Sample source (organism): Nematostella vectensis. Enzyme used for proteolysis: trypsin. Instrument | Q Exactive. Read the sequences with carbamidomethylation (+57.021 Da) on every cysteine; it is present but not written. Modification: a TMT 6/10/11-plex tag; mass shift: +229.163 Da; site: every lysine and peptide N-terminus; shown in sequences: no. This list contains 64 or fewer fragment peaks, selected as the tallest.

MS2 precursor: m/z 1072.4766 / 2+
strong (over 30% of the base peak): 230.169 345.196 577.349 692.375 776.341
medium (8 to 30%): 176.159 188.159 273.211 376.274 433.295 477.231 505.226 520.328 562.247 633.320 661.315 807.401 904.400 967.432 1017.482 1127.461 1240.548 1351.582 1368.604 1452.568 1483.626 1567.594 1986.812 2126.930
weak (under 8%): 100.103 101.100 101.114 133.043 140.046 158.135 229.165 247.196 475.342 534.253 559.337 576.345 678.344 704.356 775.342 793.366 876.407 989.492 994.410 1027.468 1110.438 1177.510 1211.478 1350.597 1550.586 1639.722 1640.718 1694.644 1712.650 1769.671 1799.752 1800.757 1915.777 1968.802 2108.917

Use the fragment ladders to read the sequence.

The precursor's neutral mass is 2142.939 Da, given m/z 1072.4766 and charge 2+.

y ladder, starting at 19.018 for water plus a proton, read from the C-terminus:
y1 376.274: +357.256 = K(+229.16)
y2 433.295: +57.021 = G
y3 520.328: +87.033 = S
y4 577.349: +57.021 = G
y5 692.375: +115.026 = D
y6 807.401: +115.026 = D
y7 967.432: +160.031 = C(+57.02)
y8 1127.461: +160.029 = C(+57.02)
y9 1240.548: +113.087 = L/I
y10 1368.604: +128.056 = Q
y11 1483.626: +115.022 = D
y ion 1639.722: +156.096 = a gap that fits R, or G + V (order open)
y ion 1799.752: +160.030 = C(+57.02)
Whole peptide (MH+) minus the last y ion: 344.19 = D with the terminal +229.16

The b series goes from the N-terminus, and its starting value is a proton (1.007):
b1 345.196: +344.189 = D with the terminal +229.16
b2 505.226: +160.030 = C(+57.02)
b3 562.247: +57.021 = G
b4 661.315: +99.068 = V
b5 776.341: +115.026 = D
b6 904.400: +128.059 = Q
b7 1017.482: +113.082 = L/I
b8 1177.510: +160.028 = C(+57.02)
b10 1452.568: +275.058 = a gap that fits C(+57.02) + D (order open)
b11 1567.594: +115.026 = D

This spectrum was matched to DCGVDQLCCDDGSGK, which has a computed mass of 2142.939 Da. Note that the steps do not separate L from I.

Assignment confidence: almost certain, 99%
Assignments: 133.043 Imm-C(cam), 230.169 intact tag, 345.196 b1, 376.274 y1, 433.295 y2, 477.231 a2, 505.226 b2, 520.328 y3, 534.253 a3, 559.337 y4-H2O, 562.247 b3, 577.349 y4, 633.320 a4, 661.315 b4, 692.375 y5, 776.341 b5, 807.401 y6, 876.407 a6, 904.400 b6, 967.432 y7, 989.492 a7, 1017.482 b7, 1110.438 y8-NH3, 1127.461 y8, 1177.510 b8, 1240.548 y9, 1350.597 y10-H2O, 1351.582 y10-NH3, 1368.604 y10, 1452.568 b10, 1483.626 y11, 1567.594 b11, 1639.722 y13, 1799.752 y14